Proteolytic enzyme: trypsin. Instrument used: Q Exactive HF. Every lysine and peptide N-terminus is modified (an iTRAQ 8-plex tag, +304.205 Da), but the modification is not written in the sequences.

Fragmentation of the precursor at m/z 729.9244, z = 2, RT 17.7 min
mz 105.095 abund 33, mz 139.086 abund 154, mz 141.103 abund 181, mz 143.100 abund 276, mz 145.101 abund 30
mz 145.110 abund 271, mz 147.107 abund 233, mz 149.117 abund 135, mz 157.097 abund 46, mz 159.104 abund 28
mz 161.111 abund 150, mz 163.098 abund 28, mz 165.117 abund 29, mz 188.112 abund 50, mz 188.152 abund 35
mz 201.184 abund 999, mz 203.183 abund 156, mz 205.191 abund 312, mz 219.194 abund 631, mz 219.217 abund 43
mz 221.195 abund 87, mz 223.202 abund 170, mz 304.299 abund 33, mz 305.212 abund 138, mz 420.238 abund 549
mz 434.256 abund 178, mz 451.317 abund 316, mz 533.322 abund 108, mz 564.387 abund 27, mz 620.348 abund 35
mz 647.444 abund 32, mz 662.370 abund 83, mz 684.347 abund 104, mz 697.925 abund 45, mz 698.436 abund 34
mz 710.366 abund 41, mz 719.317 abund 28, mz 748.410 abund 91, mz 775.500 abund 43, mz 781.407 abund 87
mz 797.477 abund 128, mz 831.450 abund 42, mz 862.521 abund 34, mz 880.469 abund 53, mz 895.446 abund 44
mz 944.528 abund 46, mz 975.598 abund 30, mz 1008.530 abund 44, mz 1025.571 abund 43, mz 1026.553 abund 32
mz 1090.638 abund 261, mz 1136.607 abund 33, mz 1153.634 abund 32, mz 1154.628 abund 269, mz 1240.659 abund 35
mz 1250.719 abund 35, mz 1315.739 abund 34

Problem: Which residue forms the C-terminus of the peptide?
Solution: Lysine, i.e. K.

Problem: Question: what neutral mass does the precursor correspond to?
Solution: It comes to 1457.834 Da, via (m/z − 1.00728) × 2.

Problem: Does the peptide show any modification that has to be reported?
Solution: Yes, the peptide bears oxidation on M5.

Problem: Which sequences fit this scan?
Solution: DLSQM(ox)LK (near certain)

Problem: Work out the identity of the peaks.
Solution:
m/z 451.317: y1+
m/z 420.238: b1+
m/z 533.322: b2+
m/z 620.348: b3+
m/z 748.410: b4+
m/z 895.446: b5+
m/z 1008.530: b6+
m/z 775.500: y4-CH4SO+
m/z 862.521: y5-CH4SO+
m/z 831.450: b5-CH4SO+
m/z 944.528: b6-CH4SO+
m/z 697.925: precursor-CH4SO++
m/z 305.212: cleaved tag

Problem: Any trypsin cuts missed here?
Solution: Missed cleavages: none.

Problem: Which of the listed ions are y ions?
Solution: y1.